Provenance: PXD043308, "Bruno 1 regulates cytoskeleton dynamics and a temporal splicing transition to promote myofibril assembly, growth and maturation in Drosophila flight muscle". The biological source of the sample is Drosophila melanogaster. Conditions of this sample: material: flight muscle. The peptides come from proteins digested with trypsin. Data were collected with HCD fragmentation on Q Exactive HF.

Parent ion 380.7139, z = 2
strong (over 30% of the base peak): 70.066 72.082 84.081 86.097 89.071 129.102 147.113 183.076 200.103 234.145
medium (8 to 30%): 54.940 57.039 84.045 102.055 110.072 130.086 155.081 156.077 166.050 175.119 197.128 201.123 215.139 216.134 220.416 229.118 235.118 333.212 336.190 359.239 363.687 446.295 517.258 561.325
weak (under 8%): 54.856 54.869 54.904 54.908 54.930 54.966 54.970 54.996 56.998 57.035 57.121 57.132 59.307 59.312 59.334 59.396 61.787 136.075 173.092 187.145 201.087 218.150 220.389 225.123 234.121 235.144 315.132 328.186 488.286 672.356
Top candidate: AQDLVSK (confidence 98%)
PTMs: none; Molecular formula: C32H57N9O12; Monoisotopic mass: 759.4127 Da; Error: +0.8 ppm; Intensity explained: 56%; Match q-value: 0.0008; Protein's organism: Drosophila melanogaster; Neutral mass: 759.413 Da
Peak assignments:
  72.082 immonium V
  84.045 immonium Q-NH3
  84.081 immonium K-NH3
  86.097 immonium L/I
  129.102 y1-H2O
  130.086 y1-NH3
  147.113 y1
  183.076 b2-NH3
  200.103 b2
  201.123 internal DL-CO
  215.139 y4-NH3(2+)
  216.134 y2-H2O
  229.118 internal DL
  234.145 y2
  315.132 b3
  328.186 internal DLV
  333.212 y3
  336.190 y6-H2O(2+)
  446.295 y4
  561.325 y5
  672.356 y6-NH3